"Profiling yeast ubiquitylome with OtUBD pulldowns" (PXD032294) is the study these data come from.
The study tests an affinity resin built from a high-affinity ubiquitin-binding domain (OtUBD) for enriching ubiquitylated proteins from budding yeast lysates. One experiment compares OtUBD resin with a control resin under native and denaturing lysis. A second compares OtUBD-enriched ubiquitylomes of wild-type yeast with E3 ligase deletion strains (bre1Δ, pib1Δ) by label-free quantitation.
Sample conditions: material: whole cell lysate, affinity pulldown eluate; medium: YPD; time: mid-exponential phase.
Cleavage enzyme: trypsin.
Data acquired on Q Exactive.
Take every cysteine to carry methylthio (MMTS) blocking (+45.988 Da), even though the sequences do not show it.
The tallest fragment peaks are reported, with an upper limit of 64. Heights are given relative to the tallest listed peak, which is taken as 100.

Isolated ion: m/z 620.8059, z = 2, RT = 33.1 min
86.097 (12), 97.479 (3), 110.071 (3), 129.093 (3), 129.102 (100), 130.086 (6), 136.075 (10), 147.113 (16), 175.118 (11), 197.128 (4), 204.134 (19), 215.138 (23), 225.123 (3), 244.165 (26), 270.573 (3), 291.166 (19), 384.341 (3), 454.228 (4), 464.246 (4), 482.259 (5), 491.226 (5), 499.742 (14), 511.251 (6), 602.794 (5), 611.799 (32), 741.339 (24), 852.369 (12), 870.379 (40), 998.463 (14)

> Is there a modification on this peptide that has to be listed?
None.

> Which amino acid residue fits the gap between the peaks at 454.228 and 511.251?
Measured gap 57.023 versus residue mass 57.021: a match to glycine (G).

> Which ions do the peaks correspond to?
147.113 y1 | 204.134 y2 | 291.166 y3 | 454.228 y4 | 511.251 y5 | 741.339 y7 | 870.379 y8 | 499.742 y9^2+ | 129.102 y1-18 | 130.086 y1-17 | 852.369 y8-18 | 491.226 y9-17^2+ | 225.123 b2-18 | 482.259 b4-18 | 215.138 a2 | 611.799 p-18^2+ | 86.097 immonium L/I | 136.075 immonium Y

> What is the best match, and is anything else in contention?
ELKEETGYSGK
Confidence in the match: 99%